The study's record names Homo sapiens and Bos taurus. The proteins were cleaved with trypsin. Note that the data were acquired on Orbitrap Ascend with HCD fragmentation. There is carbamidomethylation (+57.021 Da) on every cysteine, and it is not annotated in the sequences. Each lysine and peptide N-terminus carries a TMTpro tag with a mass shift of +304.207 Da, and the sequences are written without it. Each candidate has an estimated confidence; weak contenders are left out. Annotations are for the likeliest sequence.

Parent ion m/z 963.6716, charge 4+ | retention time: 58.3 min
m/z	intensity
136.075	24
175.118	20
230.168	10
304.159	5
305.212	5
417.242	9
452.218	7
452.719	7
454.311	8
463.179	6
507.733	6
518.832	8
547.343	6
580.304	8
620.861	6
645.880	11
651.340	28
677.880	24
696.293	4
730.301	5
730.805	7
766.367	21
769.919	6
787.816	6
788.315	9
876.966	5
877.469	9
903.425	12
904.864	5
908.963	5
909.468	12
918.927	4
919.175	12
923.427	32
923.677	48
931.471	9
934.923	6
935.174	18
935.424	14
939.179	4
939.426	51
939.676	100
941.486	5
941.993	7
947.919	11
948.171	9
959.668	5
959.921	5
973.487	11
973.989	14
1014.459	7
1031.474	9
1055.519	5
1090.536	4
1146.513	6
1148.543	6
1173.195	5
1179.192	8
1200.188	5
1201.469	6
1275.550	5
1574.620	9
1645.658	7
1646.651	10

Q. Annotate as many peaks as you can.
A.
m/z 136.075: imm. Y
m/z 175.118: y1
m/z 304.159: y2
m/z 305.212: cleaved tag
m/z 417.242: y3
m/z 452.218: y7^2
m/z 452.719: y7^2 M+1
m/z 454.311: b3^2
m/z 463.179: internal-PSYD
m/z 507.733: y8-NH3^2
m/z 518.832: b4^2
m/z 547.343: b5^2
m/z 580.304: y4
m/z 620.861: b6^2
m/z 651.340: y5
m/z 677.880: b7^2
m/z 730.301: y12-H3PO4^2
m/z 730.805: y12-H3PO4^2 M+1
m/z 766.367: y6
m/z 769.919: b9^2
m/z 787.816: y13-H3PO4^2
m/z 788.315: y13-H3PO4^2 M+1
m/z 903.425: y7
m/z 904.864: y15-H3PO4^2
m/z 908.963: b11^2
m/z 939.179: parent-H3PO4^4
m/z 973.487: b12^2
m/z 973.989: b12^2 M+1
m/z 1014.459: y8-NH3
m/z 1031.474: y8
m/z 1090.536: b14^2
m/z 1146.513: y9
m/z 1275.550: y10
m/z 1574.620: y13-H3PO4
m/z 1645.658: y14-H3PO4
m/z 1646.651: y14-H3PO4 M+1

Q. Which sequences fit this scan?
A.
#1 GLKEGM(+15.99)NPSYDEYADS(+79.97)DEDQHDAYLER (99%)

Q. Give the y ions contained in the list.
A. y1, y2, y3, y4, y5, y6, y7, y8, y9 and y10.